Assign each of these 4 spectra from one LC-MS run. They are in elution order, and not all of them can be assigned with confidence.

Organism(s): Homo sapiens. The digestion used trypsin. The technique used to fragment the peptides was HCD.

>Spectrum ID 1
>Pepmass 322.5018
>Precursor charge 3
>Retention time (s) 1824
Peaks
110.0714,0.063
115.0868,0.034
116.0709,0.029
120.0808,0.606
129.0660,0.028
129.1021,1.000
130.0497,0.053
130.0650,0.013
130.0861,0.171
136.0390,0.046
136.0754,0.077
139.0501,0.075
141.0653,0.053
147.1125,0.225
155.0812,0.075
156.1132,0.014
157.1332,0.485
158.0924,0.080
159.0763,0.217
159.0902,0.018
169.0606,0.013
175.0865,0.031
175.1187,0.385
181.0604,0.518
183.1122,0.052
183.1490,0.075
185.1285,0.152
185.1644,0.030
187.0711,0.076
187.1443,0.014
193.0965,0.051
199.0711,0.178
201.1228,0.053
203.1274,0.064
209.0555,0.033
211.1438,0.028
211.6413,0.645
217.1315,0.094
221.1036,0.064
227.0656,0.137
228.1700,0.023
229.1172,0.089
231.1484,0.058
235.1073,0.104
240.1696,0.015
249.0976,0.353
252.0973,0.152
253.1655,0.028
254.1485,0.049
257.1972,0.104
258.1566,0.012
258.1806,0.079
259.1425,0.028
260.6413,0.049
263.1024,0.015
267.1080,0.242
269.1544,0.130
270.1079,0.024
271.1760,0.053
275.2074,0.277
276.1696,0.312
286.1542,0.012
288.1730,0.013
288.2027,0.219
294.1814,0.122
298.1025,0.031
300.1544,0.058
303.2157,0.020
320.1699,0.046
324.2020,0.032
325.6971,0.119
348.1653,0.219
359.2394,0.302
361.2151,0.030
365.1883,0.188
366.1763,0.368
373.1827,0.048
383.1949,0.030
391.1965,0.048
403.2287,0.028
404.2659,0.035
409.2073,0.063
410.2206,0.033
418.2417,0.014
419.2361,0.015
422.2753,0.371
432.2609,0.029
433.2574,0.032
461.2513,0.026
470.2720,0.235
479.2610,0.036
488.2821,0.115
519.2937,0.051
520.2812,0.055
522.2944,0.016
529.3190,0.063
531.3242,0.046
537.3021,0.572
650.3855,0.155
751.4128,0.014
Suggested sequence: EDALDFKK (prob. 0.70); alternatively Q(+0.98)DALDFKK (prob. 0.20)
More than one sequence is compatible with the scan.
Fragment matches (top candidate): imm. F 120.0808, y1-H2O+ 129.1021, y1-NH3+ 130.0861, y1+ 147.1125, y3-NH3++ 203.1274, y3++ 211.6413, b2-H2O+ 227.0656, y2-H2O+ 257.1972, y2-NH3+ 258.1806, y4-NH3++ 260.6413, y4++ 269.1544, y2+ 275.2074, b3-H2O+ 298.1025, internal DAL 300.1544, y5++ 325.6971, y6++ 361.2151, internal DFK 391.1965, y3-H2O+ 404.2659, y3+ 422.2753, y4-H2O+ 519.2937, y4-NH3+ 520.2812, y4+ 537.3021, y5+ 650.3855

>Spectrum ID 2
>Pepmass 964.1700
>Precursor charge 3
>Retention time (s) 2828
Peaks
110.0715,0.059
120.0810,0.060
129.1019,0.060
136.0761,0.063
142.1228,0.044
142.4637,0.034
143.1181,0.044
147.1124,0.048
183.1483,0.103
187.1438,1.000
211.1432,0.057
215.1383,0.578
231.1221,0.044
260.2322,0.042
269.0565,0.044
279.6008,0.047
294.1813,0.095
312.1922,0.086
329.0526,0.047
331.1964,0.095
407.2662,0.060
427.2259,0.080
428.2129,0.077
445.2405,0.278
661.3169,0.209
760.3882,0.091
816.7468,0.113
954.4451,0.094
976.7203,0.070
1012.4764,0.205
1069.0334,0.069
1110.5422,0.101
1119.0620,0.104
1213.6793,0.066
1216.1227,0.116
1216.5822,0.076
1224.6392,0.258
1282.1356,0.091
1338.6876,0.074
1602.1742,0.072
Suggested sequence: TILDPLTLVQGN(+0.98)QNEDKHLVTDNPSK (prob. 0.25); alternatively TILDPLTLVQGNQN(+0.98)EDKHLVTDNPSK (prob. 0.25); alternatively TILDPLTLVQGNQ(+0.98)NEDKHLVTDNPSK (prob. 0.15); alternatively TILDPLTLVQ(+0.98)GNQNEDKHLVTDNPSK (prob. 0.15); alternatively something else (prob. 0.20)
Localization is not certain.
Fragment matches (top candidate): imm. H 110.0715, y1-H2O+ 129.1019, y1+ 147.1124, internal PL-CO 183.1483, a2+ 187.1438, internal PL 211.1432, b2+ 215.1383, internal PLT-H2O 294.1813, internal PLT 312.1922, y3+ 331.1964, y4-H2O+ 427.2259, y4-NH3+ 428.2129, y4+ 445.2405, y6+ 661.3169, y7+ 760.3882, y17-NH3++ 954.4451, y18++ 1012.4764, y19++ 1069.0334, y20-H2O++ 1110.5422, y22-NH3++ 1216.1227, y22++ 1224.6392, y23++ 1282.1356, y24++ 1338.6876

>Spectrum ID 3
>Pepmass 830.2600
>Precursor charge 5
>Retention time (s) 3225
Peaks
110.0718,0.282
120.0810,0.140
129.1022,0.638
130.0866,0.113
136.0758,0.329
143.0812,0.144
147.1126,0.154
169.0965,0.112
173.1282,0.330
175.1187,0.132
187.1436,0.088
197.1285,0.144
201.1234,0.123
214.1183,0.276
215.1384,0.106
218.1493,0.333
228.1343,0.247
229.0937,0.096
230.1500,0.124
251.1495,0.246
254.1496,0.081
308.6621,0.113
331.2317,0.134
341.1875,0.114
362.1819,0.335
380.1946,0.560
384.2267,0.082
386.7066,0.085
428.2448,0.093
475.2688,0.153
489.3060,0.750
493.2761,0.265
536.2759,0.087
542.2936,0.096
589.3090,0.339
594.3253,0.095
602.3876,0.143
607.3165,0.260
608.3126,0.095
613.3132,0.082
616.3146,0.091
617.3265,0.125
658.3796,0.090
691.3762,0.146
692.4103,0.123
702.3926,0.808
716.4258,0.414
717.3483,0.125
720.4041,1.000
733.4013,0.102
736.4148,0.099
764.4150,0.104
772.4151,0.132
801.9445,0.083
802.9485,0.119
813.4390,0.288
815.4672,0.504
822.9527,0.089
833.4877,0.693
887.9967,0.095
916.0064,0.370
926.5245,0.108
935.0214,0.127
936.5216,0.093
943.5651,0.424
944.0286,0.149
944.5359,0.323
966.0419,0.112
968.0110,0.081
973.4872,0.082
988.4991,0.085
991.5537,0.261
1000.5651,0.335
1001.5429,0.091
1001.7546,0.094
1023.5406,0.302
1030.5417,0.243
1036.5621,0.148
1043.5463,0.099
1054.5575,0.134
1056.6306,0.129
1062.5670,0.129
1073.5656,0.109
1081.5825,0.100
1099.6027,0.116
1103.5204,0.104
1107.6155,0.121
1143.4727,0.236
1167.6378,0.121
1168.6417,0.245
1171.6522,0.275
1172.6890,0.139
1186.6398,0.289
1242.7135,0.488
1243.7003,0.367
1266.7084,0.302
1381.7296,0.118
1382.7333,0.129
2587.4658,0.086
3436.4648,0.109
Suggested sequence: (+43.01)-ELKIDIIPNTQEHTLTLVDTGIGMTKADLINNLGTIAK (prob. 0.90)
Fragment matches: imm. H 110.0718, y1-H2O+ 129.1022, y1-NH3+ 130.0866, y1+ 147.1126, y2-NH3+ 201.1234, y2+ 218.1493, internal GIG 228.1343, y3+ 331.2317, y5+ 489.3060, y6+ 602.3876, y7+ 716.4258, y14++ 736.4148, y15++ 801.9445, y8-NH3+ 813.4390, y9-NH3+ 926.5245, y9+ 943.5651, y19++ 966.0419, y20++ 1023.5406, y10+ 1056.6306, b9-NH3+ 1062.5670, y11+ 1171.6522, y12+ 1242.7135

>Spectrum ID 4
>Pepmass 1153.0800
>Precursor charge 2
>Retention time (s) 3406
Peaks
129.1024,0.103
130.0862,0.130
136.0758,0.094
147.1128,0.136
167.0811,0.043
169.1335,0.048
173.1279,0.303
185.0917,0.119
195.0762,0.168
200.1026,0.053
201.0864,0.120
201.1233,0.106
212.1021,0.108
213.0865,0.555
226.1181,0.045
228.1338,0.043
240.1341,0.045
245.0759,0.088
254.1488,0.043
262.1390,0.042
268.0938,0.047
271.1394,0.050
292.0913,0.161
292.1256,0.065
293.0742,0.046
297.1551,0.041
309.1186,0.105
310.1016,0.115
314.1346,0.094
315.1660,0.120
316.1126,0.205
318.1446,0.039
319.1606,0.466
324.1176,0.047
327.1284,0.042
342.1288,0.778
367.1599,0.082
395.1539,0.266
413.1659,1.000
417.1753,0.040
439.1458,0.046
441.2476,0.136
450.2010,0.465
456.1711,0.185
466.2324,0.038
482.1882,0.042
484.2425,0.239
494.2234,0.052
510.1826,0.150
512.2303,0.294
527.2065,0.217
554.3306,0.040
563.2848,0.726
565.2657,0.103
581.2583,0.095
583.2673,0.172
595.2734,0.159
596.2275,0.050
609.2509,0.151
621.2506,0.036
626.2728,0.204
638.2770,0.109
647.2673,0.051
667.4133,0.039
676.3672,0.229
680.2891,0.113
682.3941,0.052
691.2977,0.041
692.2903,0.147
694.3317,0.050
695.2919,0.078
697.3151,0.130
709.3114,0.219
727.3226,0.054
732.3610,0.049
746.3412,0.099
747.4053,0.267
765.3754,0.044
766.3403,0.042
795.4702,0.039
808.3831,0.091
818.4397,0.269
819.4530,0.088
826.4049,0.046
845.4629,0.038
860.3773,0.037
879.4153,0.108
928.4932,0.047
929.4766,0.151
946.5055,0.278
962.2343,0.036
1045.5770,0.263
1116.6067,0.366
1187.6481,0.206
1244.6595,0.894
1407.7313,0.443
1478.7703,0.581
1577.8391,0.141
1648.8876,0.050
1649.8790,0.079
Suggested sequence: SINPDEAVAYGAAVQAAILMGDK as its M+1 isotope (prob. 0.90)
Fragment matches: y1-H2O+ 129.1024, y1-NH3+ 130.0862, imm. Y 136.0758, y1+ 147.1128, a2+ 173.1279, internal PD-CO 185.0917, internal QA 200.1026, internal EA 201.0864, b2+ 201.1233, internal NP 212.1021, internal PD 213.0865, internal IN 228.1338, internal DE 245.0759, y2+ 262.1390, internal QAA 271.1394, b3-H2O+ 297.1551, b3+ 315.1660, internal DEA 316.1126, y3+ 319.1606, internal PDE-H2O 324.1176, internal NPD 327.1284, internal PDE 342.1288, internal PDEA 413.1659, y4+ 450.2010, internal NPDE 456.1711, y5+ 563.2848, internal PDEAVA 583.2673, b6-H2O+ 638.2770, y6+ 676.3672, b7-H2O+ 709.3114, b7+ 727.3226, y7+ 747.4053, b8-H2O+ 808.3831, y8+ 818.4397, b8+ 826.4049, b9-H2O+ 879.4153, y9-H2O+ 928.4932, y9-NH3+ 929.4766, y9+ 946.5055, y10+ 1045.5770, y11+ 1116.6067, y12+ 1187.6481, y13+ 1244.6595, y14+ 1407.7313, y15+ 1478.7703, y16+ 1577.8391, y17+ 1648.8876, y17+ isotope 1649.8790